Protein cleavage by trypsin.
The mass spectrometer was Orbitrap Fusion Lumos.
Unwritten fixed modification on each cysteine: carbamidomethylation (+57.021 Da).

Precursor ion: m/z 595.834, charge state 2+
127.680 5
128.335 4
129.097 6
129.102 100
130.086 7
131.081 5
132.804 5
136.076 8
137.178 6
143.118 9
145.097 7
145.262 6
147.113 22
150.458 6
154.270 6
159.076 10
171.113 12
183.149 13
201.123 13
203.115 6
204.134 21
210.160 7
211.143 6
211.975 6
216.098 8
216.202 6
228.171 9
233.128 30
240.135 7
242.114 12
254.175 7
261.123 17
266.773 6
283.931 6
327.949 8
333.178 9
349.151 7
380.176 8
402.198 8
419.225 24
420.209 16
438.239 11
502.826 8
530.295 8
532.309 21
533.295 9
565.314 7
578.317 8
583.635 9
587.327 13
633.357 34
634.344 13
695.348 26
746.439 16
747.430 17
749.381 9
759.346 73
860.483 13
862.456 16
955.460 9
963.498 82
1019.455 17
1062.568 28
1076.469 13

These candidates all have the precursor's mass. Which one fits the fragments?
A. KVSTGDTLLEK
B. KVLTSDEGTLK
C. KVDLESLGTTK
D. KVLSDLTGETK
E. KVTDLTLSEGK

Final answer: E, KVTDLTLSEGK. Matching b and y ions: 4 for A, 5 for B, 4 for C, 4 for D and 11 for E.

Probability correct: 99%
Peak identities: 129.102 (y1-H2O); 130.086 (y1-NH3); 147.113 (y1); 204.134 (y2); 210.160 (b2-H2O); 211.143 (b2-NH3); 228.171 (b2); 333.178 (y3); 402.198 (y4-H2O); 420.209 (y4); 533.295 (y5); 587.327 (p-NH3++); 634.344 (y6); 747.430 (y7); 862.456 (y8); 963.498 (y9); 1062.568 (y10)